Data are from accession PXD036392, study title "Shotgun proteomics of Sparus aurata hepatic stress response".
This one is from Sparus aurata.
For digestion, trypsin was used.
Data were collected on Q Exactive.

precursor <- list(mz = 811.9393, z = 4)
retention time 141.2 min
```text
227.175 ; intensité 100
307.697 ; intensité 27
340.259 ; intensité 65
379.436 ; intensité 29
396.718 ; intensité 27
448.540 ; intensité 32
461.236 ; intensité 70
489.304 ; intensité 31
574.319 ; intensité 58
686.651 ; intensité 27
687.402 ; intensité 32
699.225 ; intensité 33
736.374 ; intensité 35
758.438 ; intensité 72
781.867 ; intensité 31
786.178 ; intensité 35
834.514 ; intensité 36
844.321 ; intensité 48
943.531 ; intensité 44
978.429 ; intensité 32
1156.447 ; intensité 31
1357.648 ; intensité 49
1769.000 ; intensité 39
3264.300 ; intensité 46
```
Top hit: LLIVYPWTQRHFAGFGNISTNAAIIANEK - strong
Mods: none; Molecular formula: C151H230N40O40; Precursor error: +2.7 ppm; Matched intensity: 42%; Backbone bonds with an ion: 6 of 28; Organism: Sparus aurata; Precursor neutral mass: 3243.728 Da
Matched peaks: 227.175 [b2]; 340.259 [b3]; 461.236 [y4]; 489.304 [internal LIVY]; 574.319 [y5]; 687.402 [y6]; 758.438 [y7]